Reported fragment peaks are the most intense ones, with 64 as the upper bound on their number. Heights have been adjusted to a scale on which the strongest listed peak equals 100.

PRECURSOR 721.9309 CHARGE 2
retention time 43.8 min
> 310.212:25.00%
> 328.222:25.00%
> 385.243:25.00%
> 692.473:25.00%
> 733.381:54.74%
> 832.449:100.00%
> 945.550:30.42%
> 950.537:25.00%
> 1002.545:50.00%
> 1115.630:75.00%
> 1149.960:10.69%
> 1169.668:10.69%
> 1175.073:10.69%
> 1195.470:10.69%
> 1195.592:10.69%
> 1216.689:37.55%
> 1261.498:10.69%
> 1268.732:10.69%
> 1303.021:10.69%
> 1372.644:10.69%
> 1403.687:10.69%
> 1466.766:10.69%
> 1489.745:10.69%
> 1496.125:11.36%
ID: LLTLGLVWQLMR (prob. 99%)
Mods: none
Monoisotopic mass: 1441.8479 Da
Error: -0.5 ppm
Neutral mass: 1441.847 Da
Order not shown by the fragments: W8-M11
Annotation: 310.212 b3-H2O; 328.222 b3; 385.243 internal LTLG; 692.473 b7-H2O; 733.381 y5; 832.449 y6; 945.550 y7; 1002.545 y8; 1115.630 y9; 1216.689 y10; 1268.732 b11

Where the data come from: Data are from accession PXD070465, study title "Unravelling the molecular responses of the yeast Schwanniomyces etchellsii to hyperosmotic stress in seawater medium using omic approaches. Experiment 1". Sample conditions: organism: Schwanniomyces etchellsii; strain: CECT 11406; material: yeast cells. Digestion protease: trypsin. Recorded on TripleTOF 6600+.